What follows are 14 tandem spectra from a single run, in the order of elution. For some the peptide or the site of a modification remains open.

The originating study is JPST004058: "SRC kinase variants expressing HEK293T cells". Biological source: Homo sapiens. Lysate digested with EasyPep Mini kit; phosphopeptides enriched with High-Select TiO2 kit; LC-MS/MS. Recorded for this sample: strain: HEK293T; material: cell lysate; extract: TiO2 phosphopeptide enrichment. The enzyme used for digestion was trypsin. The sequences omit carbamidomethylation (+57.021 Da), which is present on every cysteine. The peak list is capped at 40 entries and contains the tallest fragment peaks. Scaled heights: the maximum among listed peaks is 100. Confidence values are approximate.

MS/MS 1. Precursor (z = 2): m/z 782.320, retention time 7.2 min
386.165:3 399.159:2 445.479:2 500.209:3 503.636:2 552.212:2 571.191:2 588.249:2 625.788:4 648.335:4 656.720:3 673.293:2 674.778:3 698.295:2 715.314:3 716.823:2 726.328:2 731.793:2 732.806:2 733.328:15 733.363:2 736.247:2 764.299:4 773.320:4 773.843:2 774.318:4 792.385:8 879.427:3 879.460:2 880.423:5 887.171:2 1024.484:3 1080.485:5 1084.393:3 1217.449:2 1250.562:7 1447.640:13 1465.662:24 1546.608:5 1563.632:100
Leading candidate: TNS[+79.9663]TGGSSGSSVGGGSGK, tentative, 50% / TNST[+79.9663]GGSSGSSVGGGSGK, speculative, 35%
From protein: ELKS/Rab6-interacting/CAST family member 1 (ERC1, Q8IUD2)
Position in protein: 35-52
Protein's organism: Homo sapiens
Observed mass: 1562.625 Da
Ions assigned under the best match: 386.165 = b4-H3PO4; 500.209 = b6-H3PO4; 625.788 = y16-H3PO4²⁺; 648.335 = y8; 674.778 = y16²⁺; 731.793 = y17²⁺; 733.328 = p-H3PO4²⁺; 773.320 = p-H2O²⁺; 792.385 = y10; 879.427 = y11; 1080.485 = y14; 1084.393 = b12-H2O; 1250.562 = y16-H3PO4; 1563.632 = p

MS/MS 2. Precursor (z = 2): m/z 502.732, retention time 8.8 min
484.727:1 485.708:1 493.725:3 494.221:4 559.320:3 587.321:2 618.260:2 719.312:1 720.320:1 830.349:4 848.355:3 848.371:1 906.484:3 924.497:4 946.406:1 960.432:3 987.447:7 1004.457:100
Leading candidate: RETTVY[+79.9663]R, good, 90%
Monoisotopic mass: 1003.4488 Da
From protein: Surfeit locus protein 2 (SURF2, Q15527)
Position in protein: 215-221
Protein's organism: Homo sapiens
Observed mass: 1003.449 Da
Ions assigned: 493.725 = p-H2O²⁺; 494.221 = p-NH3²⁺; 559.320 = a5; 587.321 = b5; 618.260 = y4; 719.312 = y5; 830.349 = b6; 848.355 = y6; 1004.457 = p

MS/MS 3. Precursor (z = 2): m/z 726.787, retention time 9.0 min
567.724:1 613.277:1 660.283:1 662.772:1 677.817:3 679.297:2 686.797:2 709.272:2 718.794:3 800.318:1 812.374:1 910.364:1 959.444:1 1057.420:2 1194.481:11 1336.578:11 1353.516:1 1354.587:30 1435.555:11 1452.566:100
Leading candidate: EEHEQNDSIS[+79.9663]GK, tentative, 45% / EEHEQNDS[+79.9663]ISGK, tentative, 45%
From protein: PHD finger protein 3 (PHF3, Q92576)
Position in protein: 292-303
Protein's organism: Homo sapiens
Observed mass: 1451.559 Da
Ions assigned under the best match: 613.277 = y11-H3PO4²⁺; 800.318 = y7; 910.364 = y8-H2O; 959.444 = y9-H3PO4; 1057.420 = y9; 1194.481 = y10; 1452.566 = p

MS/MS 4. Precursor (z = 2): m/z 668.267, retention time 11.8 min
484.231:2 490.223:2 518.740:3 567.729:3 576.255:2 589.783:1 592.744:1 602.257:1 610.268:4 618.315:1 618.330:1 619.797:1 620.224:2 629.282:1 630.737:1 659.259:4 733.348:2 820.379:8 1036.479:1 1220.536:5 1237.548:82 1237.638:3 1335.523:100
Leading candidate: SNS[+79.9663]FSDKGEER, good, 90%
Monoisotopic mass: 1334.5140 Da
From protein: Cytoplasmic dynein 2 intermediate chain 1 (DYNC2I1, Q8WVS4)
Position in protein: 245-255
Protein's organism: Homo sapiens
Observed mass: 1334.519 Da
Ions assigned: 484.231 = y8²⁺; 490.223 = y4; 518.740 = y9-H3PO4²⁺; 567.729 = y9²⁺; 618.315 = y5; 620.224 = b6-H3PO4; 659.259 = p-H2O²⁺; 733.348 = y6; 820.379 = y7; 1036.479 = y9-H3PO4; 1335.523 = p

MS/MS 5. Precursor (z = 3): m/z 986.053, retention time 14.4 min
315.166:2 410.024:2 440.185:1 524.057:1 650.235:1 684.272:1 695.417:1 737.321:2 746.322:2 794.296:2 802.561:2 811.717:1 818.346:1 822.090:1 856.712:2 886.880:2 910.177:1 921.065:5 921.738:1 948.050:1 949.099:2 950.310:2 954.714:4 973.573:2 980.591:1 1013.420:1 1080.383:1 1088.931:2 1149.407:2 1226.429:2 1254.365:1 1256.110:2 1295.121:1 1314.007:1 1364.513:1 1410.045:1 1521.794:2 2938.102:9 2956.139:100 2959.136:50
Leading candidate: no reliable match
Observed mass: 2955.137 Da

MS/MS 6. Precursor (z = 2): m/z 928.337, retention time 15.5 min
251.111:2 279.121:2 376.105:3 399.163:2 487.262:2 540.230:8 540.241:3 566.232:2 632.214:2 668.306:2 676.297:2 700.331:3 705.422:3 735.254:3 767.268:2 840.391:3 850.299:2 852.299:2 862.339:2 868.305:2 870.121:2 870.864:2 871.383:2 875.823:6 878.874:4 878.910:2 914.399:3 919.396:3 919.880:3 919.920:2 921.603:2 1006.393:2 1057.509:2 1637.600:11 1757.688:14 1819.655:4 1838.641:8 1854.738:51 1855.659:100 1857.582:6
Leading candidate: SMGSQEDDSGNKPSSY[+79.9663]S, tentative, 40% / SMGSQEDDS[+79.9663]GNKPSSYS, speculative, 20% / SMGSQEDDSGNKPSS[+79.9663]YS, speculative, 15% / SMGSQEDDSGNKPS[+79.9663]SYS, speculative, 10%
From protein: COP9 signalosome complex subunit 3 (COPS3, Q9UNS2)
Position in protein: 407-423
Protein's organism: Homo sapiens
Observed mass: 1854.659 Da
Ions assigned under the best match: 735.254 = b7; 850.299 = b8; 862.339 = y7; 875.823 = b16²⁺; 1006.393 = y9; 1637.600 = y15

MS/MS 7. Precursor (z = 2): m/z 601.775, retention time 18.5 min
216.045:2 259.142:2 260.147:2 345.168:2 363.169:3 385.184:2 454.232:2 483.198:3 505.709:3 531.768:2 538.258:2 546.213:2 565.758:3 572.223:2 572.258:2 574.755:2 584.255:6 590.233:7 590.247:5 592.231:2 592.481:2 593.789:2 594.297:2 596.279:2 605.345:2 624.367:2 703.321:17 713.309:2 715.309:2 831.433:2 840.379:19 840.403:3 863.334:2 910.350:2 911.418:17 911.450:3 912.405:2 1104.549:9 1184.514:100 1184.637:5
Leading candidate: QYAHIY[+79.9663]ATR, firm, 99%
Monoisotopic mass: 1201.5281 Da
From protein: DNA polymerase delta subunit 2 (POLD2, P49005)
Position in protein: 49-57
Protein's organism: Homo sapiens
Observed mass: 1201.535 Da
Ions assigned: 259.142 = y2-NH3; 363.169 = b3; 483.198 = b4-NH3; 505.709 = b8-H2O²⁺; 572.223 = y4-H2O; 590.233 = y4; 596.279 = b5-NH3; 703.321 = y5; 840.379 = y6; 910.350 = b7-NH3; 911.418 = y7

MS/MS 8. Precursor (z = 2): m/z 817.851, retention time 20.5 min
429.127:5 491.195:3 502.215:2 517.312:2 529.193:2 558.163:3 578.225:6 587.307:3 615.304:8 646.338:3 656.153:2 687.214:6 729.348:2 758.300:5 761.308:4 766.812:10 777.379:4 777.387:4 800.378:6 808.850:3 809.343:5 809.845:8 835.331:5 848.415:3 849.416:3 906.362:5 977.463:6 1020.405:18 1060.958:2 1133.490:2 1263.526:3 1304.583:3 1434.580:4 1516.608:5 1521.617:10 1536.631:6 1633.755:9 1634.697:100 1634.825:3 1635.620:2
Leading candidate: LSDGEINAQESTY[+79.9663]K, firm, 98%
Monoisotopic mass: 1633.6873 Da
From protein: Glutamine and serine-rich protein 1 (QSER1, Q2KHR3)
Position in protein: 585-598
Protein's organism: Homo sapiens
Observed mass: 1633.687 Da
Ions assigned: 491.195 = y3; 502.215 = b5; 578.225 = y4; 587.307 = a6; 615.304 = b6; 729.348 = b7; 761.308 = y13²⁺; 800.378 = b8; 808.850 = p-H2O²⁺; 809.343 = p-NH3²⁺; 809.845 = p-NH3²⁺ isotope; 835.331 = y6; 906.362 = y7; 1020.405 = y8; 1133.490 = y9; 1434.580 = y12; 1521.617 = y13; 1634.697 = p

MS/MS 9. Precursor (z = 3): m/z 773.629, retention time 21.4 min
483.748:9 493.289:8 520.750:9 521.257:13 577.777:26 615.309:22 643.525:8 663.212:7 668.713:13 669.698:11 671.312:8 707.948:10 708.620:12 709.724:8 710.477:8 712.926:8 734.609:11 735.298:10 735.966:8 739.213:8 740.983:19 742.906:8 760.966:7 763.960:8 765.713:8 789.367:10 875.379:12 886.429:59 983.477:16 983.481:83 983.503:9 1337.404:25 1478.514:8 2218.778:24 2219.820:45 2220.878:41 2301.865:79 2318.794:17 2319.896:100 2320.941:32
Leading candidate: TEARS[+79.9663]S[+79.9663]DEENGPPSSPDLDR, speculative, 35% / T[+79.9663]EARSS[+79.9663]DEENGPPSSPDLDR, speculative, 30% / T[+79.9663]EARS[+79.9663]SDEENGPPSSPDLDR, speculative, 25%
From protein: Proline-rich AKT1 substrate 1 (AKT1S1, Q96B36)
Position in protein: 198-217
Protein's organism: Homo sapiens
Observed mass: 2317.865 Da
Ions assigned under the best match: 520.750 = y10²⁺; 577.777 = y11²⁺; 615.309 = y5; 668.713 = b11²⁺; 740.983 = p-H3PO4³⁺; 789.367 = y7; 886.429 = y8; 983.481 = y9

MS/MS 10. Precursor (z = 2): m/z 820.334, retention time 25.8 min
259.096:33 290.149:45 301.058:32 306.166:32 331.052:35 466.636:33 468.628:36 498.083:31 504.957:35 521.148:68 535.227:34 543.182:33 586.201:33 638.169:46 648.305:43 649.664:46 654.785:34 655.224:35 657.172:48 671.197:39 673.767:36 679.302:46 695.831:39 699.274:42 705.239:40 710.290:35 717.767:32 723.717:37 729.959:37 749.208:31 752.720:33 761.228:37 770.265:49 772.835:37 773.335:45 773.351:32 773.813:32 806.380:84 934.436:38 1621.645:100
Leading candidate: GYGY[+79.9663]GQGAGTLNMDR, fair, 75% / GY[+79.9663]GYGQGAGTLNMDR, speculative, 25%
From protein: Cysteine and glycine-rich protein 2 (CSRP2, Q16527)
Position in protein: 70-84
Protein's organism: Homo sapiens
Observed mass: 1638.653 Da
Ions assigned under the best match: 290.149 = y2; 521.148 = b4; 535.227 = y4; 648.305 = y5; 710.290 = y13²⁺; 806.380 = y7; 934.436 = y9

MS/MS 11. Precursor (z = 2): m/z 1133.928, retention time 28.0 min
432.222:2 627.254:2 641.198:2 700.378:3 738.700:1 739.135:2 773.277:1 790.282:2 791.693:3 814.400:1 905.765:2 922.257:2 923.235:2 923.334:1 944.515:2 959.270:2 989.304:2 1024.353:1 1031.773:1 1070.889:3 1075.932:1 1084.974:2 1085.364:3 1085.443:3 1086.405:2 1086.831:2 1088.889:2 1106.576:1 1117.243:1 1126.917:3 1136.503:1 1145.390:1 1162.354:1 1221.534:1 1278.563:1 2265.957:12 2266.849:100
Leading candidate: S[+79.9663]SESSCGVDGDYEDAELNPR, speculative, 20% / SSESS[+79.9663]CGVDGDYEDAELNPR, speculative, 15% / SSES[+79.9663]SCGVDGDYEDAELNPR, speculative, 15% / SS[+79.9663]ESSCGVDGDYEDAELNPR, speculative, 10%
Observed mass: 2265.841 Da
Ions assigned under the best match: 814.400 = y7; 989.304 = b9; 1221.534 = y10; 1278.563 = y11; 2266.849 = p

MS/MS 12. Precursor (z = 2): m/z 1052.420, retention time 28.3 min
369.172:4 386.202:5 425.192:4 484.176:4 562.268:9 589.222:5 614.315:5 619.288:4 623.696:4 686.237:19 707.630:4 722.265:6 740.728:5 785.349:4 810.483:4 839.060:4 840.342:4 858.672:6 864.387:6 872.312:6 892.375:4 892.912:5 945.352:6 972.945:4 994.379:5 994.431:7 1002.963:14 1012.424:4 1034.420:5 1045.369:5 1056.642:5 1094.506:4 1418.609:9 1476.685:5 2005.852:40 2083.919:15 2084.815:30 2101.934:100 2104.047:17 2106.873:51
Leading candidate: KS[+79.9663]STSDWPTDNQDGWDGK, speculative, 35% / KSS[+79.9663]TSDWPTDNQDGWDGK, speculative, 25% / KSST[+79.9663]SDWPTDNQDGWDGK, speculative, 20% / KSSTS[+79.9663]DWPTDNQDGWDGK, speculative, 10%
From protein: Histone acetyltransferase KAT6A (KAT6A, Q92794)
Position in protein: 446-463
Protein's organism: Homo sapiens
Observed mass: 2102.825 Da
Ions assigned under the best match: 386.202 = b4-H3PO4; 484.176 = b4; 562.268 = y5; 686.237 = b6; 872.312 = b7; 1034.420 = y9; 1418.609 = y12

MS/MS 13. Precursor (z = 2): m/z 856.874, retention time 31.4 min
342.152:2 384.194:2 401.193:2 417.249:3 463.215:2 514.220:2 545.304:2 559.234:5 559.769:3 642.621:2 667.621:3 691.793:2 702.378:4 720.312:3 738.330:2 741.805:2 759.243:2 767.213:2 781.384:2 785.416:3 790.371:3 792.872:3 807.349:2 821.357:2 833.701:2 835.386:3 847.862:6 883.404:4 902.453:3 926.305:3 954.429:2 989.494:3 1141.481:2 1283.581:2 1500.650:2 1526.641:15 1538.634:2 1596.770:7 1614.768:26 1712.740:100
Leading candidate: SVSGS[+79.9663]PESDELQELR, firm, 98%
Monoisotopic mass: 1711.7302 Da
From protein: Treslin (TICRR, Q7Z2Z1)
Position in protein: 834-848
Protein's organism: Homo sapiens
Observed mass: 1711.733 Da
Ions assigned: 417.249 = y3; 545.304 = y4; 559.769 = y9²⁺; 691.793 = y11²⁺; 720.312 = y12²⁺; 847.862 = p-H2O²⁺; 902.453 = y7; 926.305 = b9; 989.494 = y8; 1526.641 = y13; 1538.634 = b14; 1712.740 = p

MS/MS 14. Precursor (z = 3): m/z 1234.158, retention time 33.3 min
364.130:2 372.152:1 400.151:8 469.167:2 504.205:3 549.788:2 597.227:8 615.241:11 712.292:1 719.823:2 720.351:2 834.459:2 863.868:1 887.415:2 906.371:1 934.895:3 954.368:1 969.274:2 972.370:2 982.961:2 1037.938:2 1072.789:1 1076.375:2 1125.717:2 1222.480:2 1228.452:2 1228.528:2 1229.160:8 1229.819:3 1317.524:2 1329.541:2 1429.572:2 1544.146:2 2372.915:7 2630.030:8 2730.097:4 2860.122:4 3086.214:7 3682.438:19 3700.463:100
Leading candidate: [-17.0265]-QGSGSSQPMEVQEGY[+79.9663]GFGSGDDPY[+79.9663]SSAEPHVSGVK, good, 85%
Monoisotopic mass: 3699.4386 Da
From protein: Transcription intermediary factor 1-beta (TRIM28, Q13263)
Position in protein: 435-469
Protein's organism: Homo sapiens
Observed mass: 3699.452 Da
Ions assigned: 372.152 = a5; 400.151 = b5; 469.167 = b6-H2O; 597.227 = b7-H2O; 615.241 = b7; 712.292 = b8; 834.459 = y8-H2O; 906.371 = y17²⁺; 934.895 = y18²⁺; 954.368 = b10-H2O; 972.370 = b10; 1429.572 = y26²⁺; 2372.915 = y22; 2630.030 = y24; 3086.214 = y28; 3700.463 = p